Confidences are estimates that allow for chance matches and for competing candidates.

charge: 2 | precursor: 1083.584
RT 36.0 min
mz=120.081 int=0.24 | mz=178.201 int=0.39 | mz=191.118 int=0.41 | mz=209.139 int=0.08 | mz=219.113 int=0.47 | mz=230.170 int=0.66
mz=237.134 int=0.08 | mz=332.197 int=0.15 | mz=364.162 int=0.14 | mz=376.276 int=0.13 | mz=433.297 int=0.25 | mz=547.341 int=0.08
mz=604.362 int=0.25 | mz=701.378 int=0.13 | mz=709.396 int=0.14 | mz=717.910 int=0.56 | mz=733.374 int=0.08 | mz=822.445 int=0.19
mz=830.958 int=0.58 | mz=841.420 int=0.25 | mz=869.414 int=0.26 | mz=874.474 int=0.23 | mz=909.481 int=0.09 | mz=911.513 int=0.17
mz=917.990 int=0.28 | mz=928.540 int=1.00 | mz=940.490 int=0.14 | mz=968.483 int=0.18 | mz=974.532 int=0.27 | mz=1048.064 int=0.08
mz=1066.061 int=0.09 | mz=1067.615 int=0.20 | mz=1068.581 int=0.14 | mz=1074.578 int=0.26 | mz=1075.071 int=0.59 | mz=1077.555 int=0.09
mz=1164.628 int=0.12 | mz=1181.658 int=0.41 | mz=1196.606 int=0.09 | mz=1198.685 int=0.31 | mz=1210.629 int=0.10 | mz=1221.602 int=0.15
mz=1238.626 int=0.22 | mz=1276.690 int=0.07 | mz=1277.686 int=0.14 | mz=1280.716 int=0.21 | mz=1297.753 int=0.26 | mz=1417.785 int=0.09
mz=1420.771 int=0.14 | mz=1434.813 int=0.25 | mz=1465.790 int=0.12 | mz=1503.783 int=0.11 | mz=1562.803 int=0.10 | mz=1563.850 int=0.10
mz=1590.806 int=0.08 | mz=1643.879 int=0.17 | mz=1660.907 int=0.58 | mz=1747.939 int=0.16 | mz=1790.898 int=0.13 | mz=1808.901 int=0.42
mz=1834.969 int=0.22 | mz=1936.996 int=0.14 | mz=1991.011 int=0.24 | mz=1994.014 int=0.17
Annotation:
- y1 +K[TMT6plex], 376.276
- y2 +G, 433.297
- y3 +N, 547.341
- y4 +G, 604.362
- y7 +PIN, 928.540
- y9 +NR, 1198.685
- y10 +V, 1297.753
- y11 +H, 1434.813
- y11++, 717.910
- y12 +E, 1563.850
- y13 +P, 1660.907
- y13++, 830.958
- y14 +S, 1747.939
- y14++, 874.474
- y15 +S, 1834.969
- y15++, 917.990
- y16++ +L, 974.532
- y17++ +F, 1048.064
- b2 +AF, 219.113
- b3 +L, 332.197
- b8, 869.414
- b9 +V, 968.483
- b11 +NR, 1238.626
- b14 +PIN, 1562.803
- b17 +GNG, 1790.898
- y5-NH3, 701.378
- y7-NH3, 911.513
- y8-NH3, 1067.615
- y9-NH3, 1181.658
- y10-NH3, 1280.716
- y11-NH3, 1417.785
- y11-NH3++, 709.396
- y13-NH3, 1643.879
- y13-NH3++, 822.445
- y15-NH3++, 909.481
- b11-NH3, 1221.602
- a2, 191.118
- a8, 841.420
- a9, 940.490
- a11, 1210.629
- precursor-H2O++, 1074.578
- precursor-NH3++, 1075.071
- int(HV-CO), 209.139
- int(HV), 237.134
- int(PEH), 364.162
- int(PEHVNR), 733.374
- imm F, 120.081
- whole tag, 230.170
Possible sequences:
1) AFLSSPEHVNRPINGNGK[TMT6plex] [0.99]
Calculated mass: 2165.1544 Da | Bonds covered: 14 of 17 | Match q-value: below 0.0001 | Neutral mass: 2165.153 Da | Order not shown by the fragments: N10-R11, P12-N14

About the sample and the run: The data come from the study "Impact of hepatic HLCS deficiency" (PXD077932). The biological material was derived from Mus musculus. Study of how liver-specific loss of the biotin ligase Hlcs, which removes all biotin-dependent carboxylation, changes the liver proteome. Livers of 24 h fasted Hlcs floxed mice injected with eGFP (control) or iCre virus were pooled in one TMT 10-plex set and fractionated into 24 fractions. Conditions of this sample: run type: fraction series; material: liver; genotype: Hlcs floxed; time: 24 h fasted; tmt mix: eGFP-injected control and iCre-injected Hlcs liver knockout; fraction: 14. The proteins had been digested by trypsin. Measured on Orbitrap Fusion Lumos (HCD).